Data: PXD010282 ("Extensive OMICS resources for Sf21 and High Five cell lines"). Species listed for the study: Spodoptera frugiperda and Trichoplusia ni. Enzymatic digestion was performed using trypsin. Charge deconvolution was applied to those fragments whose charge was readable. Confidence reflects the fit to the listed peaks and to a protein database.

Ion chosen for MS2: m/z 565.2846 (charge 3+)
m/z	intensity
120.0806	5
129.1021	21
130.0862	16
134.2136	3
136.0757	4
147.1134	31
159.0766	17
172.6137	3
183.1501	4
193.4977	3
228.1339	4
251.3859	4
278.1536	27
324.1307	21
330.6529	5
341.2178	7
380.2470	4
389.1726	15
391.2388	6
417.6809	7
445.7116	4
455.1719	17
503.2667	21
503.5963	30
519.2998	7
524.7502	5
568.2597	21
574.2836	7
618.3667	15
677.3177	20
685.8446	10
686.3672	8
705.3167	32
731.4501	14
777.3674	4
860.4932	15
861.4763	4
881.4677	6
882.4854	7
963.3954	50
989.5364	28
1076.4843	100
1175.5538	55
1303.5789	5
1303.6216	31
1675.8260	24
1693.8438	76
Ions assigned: 147.1134: y1+ +K; 278.1536: y2+ +M; 391.2388: y3+ +L; 519.2998: y4+ +Q; 618.3667: y5+ +V; 731.4501: y6+ +L; 860.4932: y7+ +E; 989.5364: y8+ +E; 503.2667: y12+++; 324.1307: b3+ +DAH; 455.1719: b4+ +M; 568.2597: b5+ +I; 705.3167: b6+ +H; 417.6809: b7++ +E; 963.3954: b8+ +E; 1076.4843: b9+ +L; 1175.5538: b10+ +V; 1303.6216: b11+ +Q; 129.1021: y1-H2O+; 130.0862: y1-NH3+; 159.0766: a2+; 677.3177: a6+; 1693.8438: parent+; 228.1339: int VQ; 341.2178: int LVQ; 503.5963: y12+++ iso1
Likeliest peptide: DAHMIHEELVQLMK (secure, 99%)
Mods: none
Calculated monoisotopic mass: 1692.8327 Da
Error: -0.5 ppm
Precursor neutral mass: 1692.832 Da
Residues whose order the peaks leave open: D1-A2